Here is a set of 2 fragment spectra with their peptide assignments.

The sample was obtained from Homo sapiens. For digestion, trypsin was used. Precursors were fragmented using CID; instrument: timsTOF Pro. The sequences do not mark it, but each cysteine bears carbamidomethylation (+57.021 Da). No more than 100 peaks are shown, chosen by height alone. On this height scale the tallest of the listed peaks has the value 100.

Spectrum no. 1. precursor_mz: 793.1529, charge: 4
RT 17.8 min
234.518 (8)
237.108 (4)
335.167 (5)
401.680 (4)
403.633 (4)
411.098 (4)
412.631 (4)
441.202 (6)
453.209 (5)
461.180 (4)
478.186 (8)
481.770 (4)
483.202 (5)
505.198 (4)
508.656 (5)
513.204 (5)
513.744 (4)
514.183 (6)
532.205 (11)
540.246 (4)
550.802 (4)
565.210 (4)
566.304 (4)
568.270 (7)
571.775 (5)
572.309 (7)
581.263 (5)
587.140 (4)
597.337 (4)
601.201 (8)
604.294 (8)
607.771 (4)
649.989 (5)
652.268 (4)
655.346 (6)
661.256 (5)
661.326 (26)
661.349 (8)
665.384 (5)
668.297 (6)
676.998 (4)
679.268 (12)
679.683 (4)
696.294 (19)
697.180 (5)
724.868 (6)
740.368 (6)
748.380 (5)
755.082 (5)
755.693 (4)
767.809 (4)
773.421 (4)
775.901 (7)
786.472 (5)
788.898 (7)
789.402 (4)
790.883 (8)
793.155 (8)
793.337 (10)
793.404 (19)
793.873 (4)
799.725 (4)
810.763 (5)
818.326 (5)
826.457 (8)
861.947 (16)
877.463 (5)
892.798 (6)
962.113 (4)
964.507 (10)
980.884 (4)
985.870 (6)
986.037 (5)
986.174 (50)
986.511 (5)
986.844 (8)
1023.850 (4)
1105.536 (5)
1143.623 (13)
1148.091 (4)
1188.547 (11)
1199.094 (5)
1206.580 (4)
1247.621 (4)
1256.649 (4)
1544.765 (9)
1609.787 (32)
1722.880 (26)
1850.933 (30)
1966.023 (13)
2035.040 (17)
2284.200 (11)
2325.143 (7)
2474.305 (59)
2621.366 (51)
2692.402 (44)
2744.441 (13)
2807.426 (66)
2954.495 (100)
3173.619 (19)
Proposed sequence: TNFDAFPDKVAIQLNDTHPSLAIPELM[Oxidation]R
Match probability: 90%
Formula: C141H221N37O44S
Calculated monoisotopic mass: 3168.5914 Da
Mass error: -2.8 ppm
Cleavages seen: 13 of 27
Measured neutral mass: 3168.582 Da
Peak labels: y(5) = 661.326, y(13)(2+) = 748.380, y(14) = 1609.787, y(15) = 1722.880, y(15)(2+) = 861.947, y(16) = 1850.933, y(17)(3+) = 655.346, y(18) = 2035.040, y(22) = 2474.305, y(23) = 2621.366, y(24) = 2692.402, y(25) = 2807.426, y(26) = 2954.495, b(4) = 478.186, b(6) = 696.294, b(10)(2+) = 568.270, b(11) = 1206.580, b(21) = 2325.143, y(5)-CH4SO = 597.337, b(5)-NH3 = 532.205, b(6)-NH3 = 679.268, b(11)-H2O = 1188.547, a(3) = 335.167, a(6) = 668.297, prec-NH3(4+) = 788.898, prec(4+) = 793.155, prec(4+) iso1 = 793.404

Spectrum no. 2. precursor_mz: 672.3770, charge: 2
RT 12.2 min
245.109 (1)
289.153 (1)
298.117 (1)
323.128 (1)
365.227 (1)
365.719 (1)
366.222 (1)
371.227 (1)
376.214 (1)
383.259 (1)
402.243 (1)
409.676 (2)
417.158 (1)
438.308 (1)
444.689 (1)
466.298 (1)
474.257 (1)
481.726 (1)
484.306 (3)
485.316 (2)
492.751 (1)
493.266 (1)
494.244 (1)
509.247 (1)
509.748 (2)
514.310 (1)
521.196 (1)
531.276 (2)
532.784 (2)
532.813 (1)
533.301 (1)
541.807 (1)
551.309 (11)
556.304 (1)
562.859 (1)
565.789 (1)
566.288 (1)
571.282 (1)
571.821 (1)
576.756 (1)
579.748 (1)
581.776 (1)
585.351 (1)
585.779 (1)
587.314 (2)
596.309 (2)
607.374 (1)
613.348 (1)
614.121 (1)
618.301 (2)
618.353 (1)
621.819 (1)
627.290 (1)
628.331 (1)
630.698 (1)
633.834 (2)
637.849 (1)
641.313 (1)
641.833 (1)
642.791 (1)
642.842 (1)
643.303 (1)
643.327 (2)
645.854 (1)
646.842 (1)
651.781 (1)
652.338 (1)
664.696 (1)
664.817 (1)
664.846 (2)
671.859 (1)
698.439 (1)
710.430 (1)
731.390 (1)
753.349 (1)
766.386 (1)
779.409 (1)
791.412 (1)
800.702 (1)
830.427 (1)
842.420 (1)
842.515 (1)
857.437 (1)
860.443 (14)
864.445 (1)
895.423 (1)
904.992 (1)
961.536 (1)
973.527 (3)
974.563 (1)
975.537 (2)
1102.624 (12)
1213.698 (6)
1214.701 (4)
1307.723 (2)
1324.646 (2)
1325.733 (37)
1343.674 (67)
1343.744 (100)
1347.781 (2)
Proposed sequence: EIKIEISELNR
Match probability: 90%
Formula: C58H102N16O20
Calculated monoisotopic mass: 1342.7456 Da
Mass error: -4.6 ppm
Cleavages seen: 5 of 10
Protein: Keratin, type II cytoskeletal 2 epidermal (KRT2, P35908)
Location: 391-401
Measured neutral mass: 1342.739 Da
Peak labels: y(3) = 402.243, y(7) = 860.443, y(8) = 973.527, y(9)(2+) = 551.309, b(3) = 371.227, b(4) = 484.306, b(5) = 613.348, y(7)-H2O = 842.420, b(4)-H2O = 466.298, prec = 1343.744